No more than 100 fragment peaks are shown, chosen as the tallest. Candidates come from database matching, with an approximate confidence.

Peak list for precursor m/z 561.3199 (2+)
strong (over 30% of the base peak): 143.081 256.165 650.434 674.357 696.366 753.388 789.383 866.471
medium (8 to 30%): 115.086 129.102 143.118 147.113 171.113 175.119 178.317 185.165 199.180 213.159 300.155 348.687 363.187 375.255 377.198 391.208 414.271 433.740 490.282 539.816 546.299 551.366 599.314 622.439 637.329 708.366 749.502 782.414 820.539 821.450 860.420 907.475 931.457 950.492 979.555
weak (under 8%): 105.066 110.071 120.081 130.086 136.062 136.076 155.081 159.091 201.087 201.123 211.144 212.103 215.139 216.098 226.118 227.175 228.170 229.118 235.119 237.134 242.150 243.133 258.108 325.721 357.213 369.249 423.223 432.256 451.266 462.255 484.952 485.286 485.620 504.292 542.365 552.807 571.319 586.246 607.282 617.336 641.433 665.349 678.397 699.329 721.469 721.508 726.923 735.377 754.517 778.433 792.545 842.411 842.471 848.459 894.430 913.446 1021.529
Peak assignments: 147.113 (y1 +K); 363.187 (y3 +SE); 462.255 (y4 +V); 599.314 (y5 +H); 696.366 (y6 +P); 348.687 (y6²⁺); 753.388 (y7 +G); 377.198 (y7²⁺); 866.471 (y8 +L); 433.740 (y8²⁺); 979.555 (y9 +L); 490.282 (y9²⁺); 143.081 (b1 +[Carbamyl]-V); 256.165 (b2 +L); 369.249 (b3 +L); 129.102 (y1-H2O); 130.086 (y1-NH3); 735.377 (y7-H2O); 848.459 (y8-H2O); 115.086 (a1); 228.170 (a2); 552.807 (prec-NH3²⁺); 143.118 (internal-LG-CO); 155.081 (internal-GP); 171.113 (internal-LG); 199.180 (internal-LL-CO); 227.175 (internal-LL); 235.119 (internal-PH); 237.134 (internal-HV); 391.208 (internal-GPHV); 110.071 (imm(H))
Peptide: [Carbamyl]-VLLGPHVSEK
Chance of being right: 85%
Also possible: none in contention
Chemical formula: C50H84N14O15 | Calculated mass: 1120.6241 Da | Share of listed intensity explained: 46% | Backbone bonds with an ion: 8 of 9 | Stretches of unproven order: S8-E9

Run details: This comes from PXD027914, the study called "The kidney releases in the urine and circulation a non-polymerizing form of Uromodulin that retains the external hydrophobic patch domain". Conditions of this sample: organism: Homo sapiens; method: Orbitrap Fusion Lumos, trypsin digest, EThcD. Proteins were digested with trypsin. Fragmentation method: HCD.